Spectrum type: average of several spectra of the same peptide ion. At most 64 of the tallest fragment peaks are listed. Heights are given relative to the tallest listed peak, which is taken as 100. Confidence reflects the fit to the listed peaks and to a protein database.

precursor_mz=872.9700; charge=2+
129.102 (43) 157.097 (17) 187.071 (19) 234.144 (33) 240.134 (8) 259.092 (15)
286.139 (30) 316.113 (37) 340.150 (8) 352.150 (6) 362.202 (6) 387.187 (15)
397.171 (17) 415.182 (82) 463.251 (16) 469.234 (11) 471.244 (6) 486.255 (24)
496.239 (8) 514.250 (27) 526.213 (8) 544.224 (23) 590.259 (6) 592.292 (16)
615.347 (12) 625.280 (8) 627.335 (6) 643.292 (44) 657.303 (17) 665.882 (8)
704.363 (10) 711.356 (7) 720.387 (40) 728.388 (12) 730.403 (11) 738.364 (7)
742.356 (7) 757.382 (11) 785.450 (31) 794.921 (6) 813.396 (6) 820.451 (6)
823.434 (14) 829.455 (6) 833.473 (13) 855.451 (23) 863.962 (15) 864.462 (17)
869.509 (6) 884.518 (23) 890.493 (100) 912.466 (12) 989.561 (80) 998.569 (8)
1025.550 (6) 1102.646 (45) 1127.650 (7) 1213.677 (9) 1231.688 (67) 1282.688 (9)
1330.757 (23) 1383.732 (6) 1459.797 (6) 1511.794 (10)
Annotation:
mz,ion
234.14,y2 +KS
362.20,y3 +Q
463.25,y4 +T
592.29,y5 +E
720.39,y6 +K
833.47,y7 +I
890.49,y8 +G
989.56,y9 +V
1102.65,y10 +I
1231.69,y11 +E
1330.76,y12 +V
665.88,y12 2+
1459.80,y13 +E
730.40,y13 2+
794.92,y14 2+ +E
823.43,y15 2+ +G
157.10,b2 +VG
286.14,b3 +E
415.18,b4 +E
514.25,b5 +V
643.29,b6 +E
855.45,b8 +IV
912.47,b9 +G
1025.55,b10 +I
1282.69,b12 +KE
1383.73,b13 +T
1511.79,b14 +Q
820.45,b15 2+ +K
1213.68,y11-H2O
397.17,b4-H2O
496.24,b5-H2O
625.28,b6-H2O
738.36,b7-H2O
129.10,a2
387.19,a4
486.26,a5
863.96,prec-H2O 2+
864.46,prec-NH3 2+
187.07,internal-GE
259.09,internal-EE
316.11,internal-GEE
471.24,internal-EVEI
Proposed peptides:
* VGEEVEIVGIKETQKS - 99%
Formula: C75H129N19O28 | Intensity explained: 81% | Cleavages seen: 15 of 15

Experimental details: Species of origin: Escherichia coli. The peptide ions were fragmented by HCD.